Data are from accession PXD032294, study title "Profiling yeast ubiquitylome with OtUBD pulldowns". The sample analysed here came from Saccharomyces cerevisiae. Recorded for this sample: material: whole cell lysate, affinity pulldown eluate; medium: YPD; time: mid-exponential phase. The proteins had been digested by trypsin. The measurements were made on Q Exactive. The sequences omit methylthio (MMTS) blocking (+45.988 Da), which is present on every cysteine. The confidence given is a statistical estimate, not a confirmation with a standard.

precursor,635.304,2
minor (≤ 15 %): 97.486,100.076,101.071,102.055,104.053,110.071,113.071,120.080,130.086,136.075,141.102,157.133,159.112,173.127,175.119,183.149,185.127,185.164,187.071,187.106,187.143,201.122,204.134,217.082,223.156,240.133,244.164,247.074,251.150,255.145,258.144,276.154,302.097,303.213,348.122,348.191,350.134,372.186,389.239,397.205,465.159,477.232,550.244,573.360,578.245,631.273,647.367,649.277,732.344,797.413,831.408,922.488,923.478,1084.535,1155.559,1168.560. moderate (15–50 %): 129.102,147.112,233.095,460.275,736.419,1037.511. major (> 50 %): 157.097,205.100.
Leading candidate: TMN(deam)GEYIALEK [0.99]
Mods: deamidation on N3 | Chemical formula: C55H88N12O20S | Backbone bonds with an ion: 9 of 10 | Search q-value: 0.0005 | Species: Saccharomyces cerevisiae | Measured neutral mass: 1268.593 Da | Order not fixed by the main ion series: G4-E5
Identified fragments: y1 (147.112) | y2 (276.154) | y3 (389.239) | y4 (460.275) | y5 (573.360) | y6 (736.419) | y8 (922.488) | y9 (1037.511) | y10 (1168.560) | b2 (233.095) | b3 (348.122) | y1-18 (129.102) | y1-17 (130.086) | y2-18 (258.144) | a2 (205.100) | IA-28 internal (157.133) | IA internal (185.127) | GE internal (187.071) | MN(deam) internal (247.074) | N(deam)GE internal (302.097) | YIA internal (348.191) | GEY internal (350.134) | N(deam)GEY internal (465.159) | EYIA internal (477.232) | imm E (102.055) | imm M (104.053) | imm Y (136.075)